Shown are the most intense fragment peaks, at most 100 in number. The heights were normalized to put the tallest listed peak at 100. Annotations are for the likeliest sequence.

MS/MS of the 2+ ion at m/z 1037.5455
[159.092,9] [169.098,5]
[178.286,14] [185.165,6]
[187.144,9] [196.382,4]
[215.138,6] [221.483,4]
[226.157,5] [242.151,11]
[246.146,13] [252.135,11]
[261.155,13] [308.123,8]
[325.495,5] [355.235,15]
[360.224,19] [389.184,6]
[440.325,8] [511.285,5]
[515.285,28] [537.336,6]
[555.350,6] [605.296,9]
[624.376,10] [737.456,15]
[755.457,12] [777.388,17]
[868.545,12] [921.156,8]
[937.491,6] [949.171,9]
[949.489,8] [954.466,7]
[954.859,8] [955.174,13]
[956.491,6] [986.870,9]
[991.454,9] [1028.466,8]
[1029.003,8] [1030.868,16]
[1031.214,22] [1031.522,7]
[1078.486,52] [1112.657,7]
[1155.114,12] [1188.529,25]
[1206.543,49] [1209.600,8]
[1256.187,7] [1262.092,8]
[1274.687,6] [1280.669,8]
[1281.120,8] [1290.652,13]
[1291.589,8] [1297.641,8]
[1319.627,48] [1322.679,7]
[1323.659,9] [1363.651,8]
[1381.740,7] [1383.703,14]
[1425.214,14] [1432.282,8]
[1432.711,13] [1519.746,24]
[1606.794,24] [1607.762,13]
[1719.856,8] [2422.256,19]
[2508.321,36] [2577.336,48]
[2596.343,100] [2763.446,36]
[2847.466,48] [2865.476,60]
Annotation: 261.155 (y2), 360.224 (y3), 991.454 (y8), 1078.486 (y9), 1206.543 (y10), 1319.627 (y11), 1432.711 (y12), 1519.746 (y13), 1606.794 (y14), 1719.856 (y15), 242.151 (b3), 355.235 (b4), 555.350 (b6), 755.457 (b8), 868.545 (b9), 1188.529 (y10-H2O), 537.336 (b6-H2O), 624.376 (b7-H2O), 737.456 (b8-H2O)
Matches:
- GAIILSSLLQSC[Carbamidomethyl]DQEVVNK (99%)
Modified residues: carbamidomethylation on C12 | Theoretical neutral mass: 2073.0776 Da | Error: -0.6 ppm | Explained intensity: 31% | Protein match: Pumilio homolog 3 (Pum3, Q8BKS9) | Location: 598-616 | Taxon: Mus musculus | Residues whose order the peaks leave open: G1-I3, C12-V16, N18-K19

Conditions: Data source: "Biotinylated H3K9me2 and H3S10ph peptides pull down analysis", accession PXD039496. Species of origin: Mus musculus. Mouse spermatogonial stem cells were differentiated in vitro for 48 h by co-culture with testicular somatic cells, and lysates were used for pull-down with biotinylated histone H3 peptides. Unmodified H3, H3K9me2 and H3S10ph peptide baits (three replicates each) were compared to identify modification-specific binding proteins. Recorded for this sample: strain: EGFP-SSC cell line; material: spermatogonial stem cell lysate; treatment: H3S10ph peptide bait; time: 48 h differentiation co-culture; extract: biotin-streptavidin peptide pull-down, on-bead digest. The digestion used trypsin. Tandem mass spectra were obtained on Orbitrap Fusion Lumos. Peaks come from MaxQuant's processed lists, in which most multiply charged fragments are given as 1+.